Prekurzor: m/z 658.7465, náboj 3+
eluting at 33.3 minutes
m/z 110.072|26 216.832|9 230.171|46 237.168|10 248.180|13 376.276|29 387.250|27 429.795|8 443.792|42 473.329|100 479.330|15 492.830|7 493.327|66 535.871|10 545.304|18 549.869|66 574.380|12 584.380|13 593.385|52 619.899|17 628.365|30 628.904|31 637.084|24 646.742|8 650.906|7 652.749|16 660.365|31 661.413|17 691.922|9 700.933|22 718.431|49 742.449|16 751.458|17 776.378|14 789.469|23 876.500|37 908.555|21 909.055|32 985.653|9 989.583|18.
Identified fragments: 376.276: y1, 473.329: y2, 237.168: y2++, 574.380: y3, 661.413: y4, 718.431: y5, 789.469: y6, 876.500: y7, 989.583: y8, 387.250: b3++, 443.792: b4++, 985.653: b5, 493.327: b5++, 549.869: b6++, 593.385: b7++, 628.904: b8++, 700.933: b10++, 751.458: b11++, 584.380: b7-H2O++, 619.899: b8-H2O++, 691.922: b10-H2O++, 742.449: b11-H2O++, 652.749: precursor-H2O+++, 230.171: intact tag
Top candidate: (+229.16)-GK(+229.16)EIVLSAGSTPK(+229.16)
ID confidence: 0.99
Backbone bonds with an ion: 10 of 12
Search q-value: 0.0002

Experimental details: This sample is of Rattus norvegicus origin. Conditions of this sample: material: adenohypophysis; multiplexed conditions: negative control and GnRH (gonadorelin) treated. Proteins were subjected to digestion with trypsin. Recorded with HCD fragmentation (instrument: Q Exactive HF).